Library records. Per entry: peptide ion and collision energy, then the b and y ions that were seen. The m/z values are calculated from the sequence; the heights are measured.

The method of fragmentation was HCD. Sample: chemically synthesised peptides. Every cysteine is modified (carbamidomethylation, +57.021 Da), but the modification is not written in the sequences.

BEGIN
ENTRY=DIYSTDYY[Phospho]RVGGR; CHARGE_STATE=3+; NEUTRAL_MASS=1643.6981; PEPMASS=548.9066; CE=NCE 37
Mass, int, label
627.269, 999, y(10)++
475.716, 969, y(7)++
708.801, 909, y(11)++
583.753, 470, y(9)++
175.119, 330, y(1)+
229.118, 300, b(2)+
533.229, 290, y(8)++
289.162, 280, y(3)+
388.230, 140, y(4)+
232.140, 100, y(2)+
950.424, 80, y(7)+
394.184, 70, y(6)++
787.361, 60, y(6)+
1065.451, 60, y(8)+
1166.499, 40, y(9)+
272.669, 20, y(5)++
392.182, 20, b(3)+
END

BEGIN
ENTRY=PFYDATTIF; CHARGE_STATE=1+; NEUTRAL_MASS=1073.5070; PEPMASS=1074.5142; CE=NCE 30
Mass, int, label
523.219, 999, b(4)+
245.128, 669, b(2)+
594.256, 579, b(5)+
408.192, 320, b(3)+
695.304, 210, b(6)+
796.351, 120, b(7)+
END

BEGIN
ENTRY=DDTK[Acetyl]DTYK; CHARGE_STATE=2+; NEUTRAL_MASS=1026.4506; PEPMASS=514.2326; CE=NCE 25
Mass, int, label
797.404, 999, y(6)+
399.206, 909, y(6)++
696.356, 789, y(5)+
231.061, 689, b(2)+
526.251, 649, y(4)+
147.113, 250, y(1)+
411.224, 200, y(3)+
310.176, 180, y(2)+
456.719, 160, y(7)++
332.109, 130, b(3)+
718.289, 60, b(6)+
617.241, 50, b(5)+
502.214, 40, b(4)+
912.431, 40, y(7)+
348.682, 30, y(5)++
881.352, 20, b(7)+
END

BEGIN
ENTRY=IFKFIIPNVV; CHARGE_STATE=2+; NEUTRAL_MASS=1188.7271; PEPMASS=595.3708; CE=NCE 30
Mass, int, label
428.250, 999, y(4)+
762.491, 969, b(6)+
973.587, 649, b(8)+
649.407, 629, b(5)+
541.334, 250, y(5)+
261.160, 240, b(2)+
536.323, 240, b(4)+
217.155, 220, y(2)+
389.255, 190, b(3)+
929.582, 150, y(8)+
487.297, 120, b(8)++
118.086, 110, y(1)+
430.276, 90, b(7)++
536.831, 60, b(9)++
1072.655, 60, b(9)+
331.198, 50, y(3)+
1076.650, 50, y(9)+
859.544, 30, b(7)+
END

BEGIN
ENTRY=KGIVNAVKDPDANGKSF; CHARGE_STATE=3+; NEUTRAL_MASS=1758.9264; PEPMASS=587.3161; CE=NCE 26
Mass, int, label
463.277, 999, b(9)++
418.201, 833, y(8)++
253.118, 500, y(2)+
754.415, 500, b(15)++
835.394, 500, y(8)+
569.317, 333, b(11)++
682.425, 333, b(7)+
816.423, 333, y(16)++
166.086, 166, y(1)+
583.356, 166, b(6)+
623.315, 166, y(6)+
681.836, 166, y(13)++
925.547, 166, b(9)+
END